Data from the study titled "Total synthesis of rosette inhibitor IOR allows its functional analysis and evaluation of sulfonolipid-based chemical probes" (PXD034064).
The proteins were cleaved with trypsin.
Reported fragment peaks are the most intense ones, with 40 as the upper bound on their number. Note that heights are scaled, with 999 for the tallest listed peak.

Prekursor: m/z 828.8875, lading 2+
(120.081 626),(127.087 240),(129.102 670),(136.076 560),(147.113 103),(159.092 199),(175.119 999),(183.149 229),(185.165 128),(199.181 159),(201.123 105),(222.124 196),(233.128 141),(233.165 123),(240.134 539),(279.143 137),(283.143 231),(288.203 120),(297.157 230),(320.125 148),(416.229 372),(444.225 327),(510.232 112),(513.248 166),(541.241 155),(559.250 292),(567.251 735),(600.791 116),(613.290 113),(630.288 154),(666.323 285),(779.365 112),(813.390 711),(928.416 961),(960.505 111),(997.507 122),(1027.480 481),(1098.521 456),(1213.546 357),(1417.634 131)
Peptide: (pyro)-QKGFDAVDFVGGYDR
Probability correct: 0.99
Mods: cyclisation to pyroglutamate on the N-terminus | Formula: C75H105N19O24 | Monoisotopic mass: 1655.7580 Da | Precursor error: +1.5 ppm | Intensity explained: 74% | Cleavages seen: 11 of 14 | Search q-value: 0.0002 | Protein's organism: Salpingoeca rosetta | Measured neutral mass: 1655.760 Da | Residues whose order the peaks leave open: Q1-K2, G12-D14
Interpreted peaks:
Imm-F 120.081
Imm-Y 136.076
y1 175.119
b2-H2O 222.124
b2 240.134
b3-H2O 279.143
b3 297.157
GFD internal 320.125
a4 416.229
b4 444.225
y4 510.232
b5-H2O 541.241
b5 559.250
y5 567.251
b6 630.288
y6 666.323
y7 813.390
y8 928.416
y9 1027.480
y10 1098.521
y11 1213.546
y13 1417.634